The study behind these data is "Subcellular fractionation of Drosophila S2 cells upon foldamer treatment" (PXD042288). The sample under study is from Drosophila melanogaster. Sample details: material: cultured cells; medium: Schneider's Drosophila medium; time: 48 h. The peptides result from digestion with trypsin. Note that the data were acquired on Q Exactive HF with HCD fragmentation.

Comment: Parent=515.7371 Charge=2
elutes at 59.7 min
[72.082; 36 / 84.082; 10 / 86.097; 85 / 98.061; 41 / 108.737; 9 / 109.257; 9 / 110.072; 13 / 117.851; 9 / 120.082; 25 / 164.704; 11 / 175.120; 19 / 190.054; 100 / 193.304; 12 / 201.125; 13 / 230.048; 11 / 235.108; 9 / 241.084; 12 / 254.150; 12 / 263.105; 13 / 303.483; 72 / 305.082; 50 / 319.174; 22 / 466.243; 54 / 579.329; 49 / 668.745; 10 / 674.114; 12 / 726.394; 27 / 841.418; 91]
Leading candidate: (ac)-M(ox)DFLFGSR (secure)
Formula: C46H67N11O14S | Matched intensity: 66% | Bond coverage: 6 of 7 | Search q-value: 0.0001 | Protein: MOB kinase activator-like 1 (mats, Q95RA8) | Location: 1-8 | Taxon: Drosophila melanogaster | Order not shown by the fragments: G6-S7
Marked peaks: Imm-L/I at 86.10, Imm-F at 120.08, y1+ at 175.12, b1+ at 190.05, DF-CO internal at 235.11, b2-CH4SO+ at 241.08, DF internal at 263.11, b2+ at 305.08, y3+ at 319.17, y4+ at 466.24, y5+ at 579.33, y6+ at 726.39, y7+ at 841.42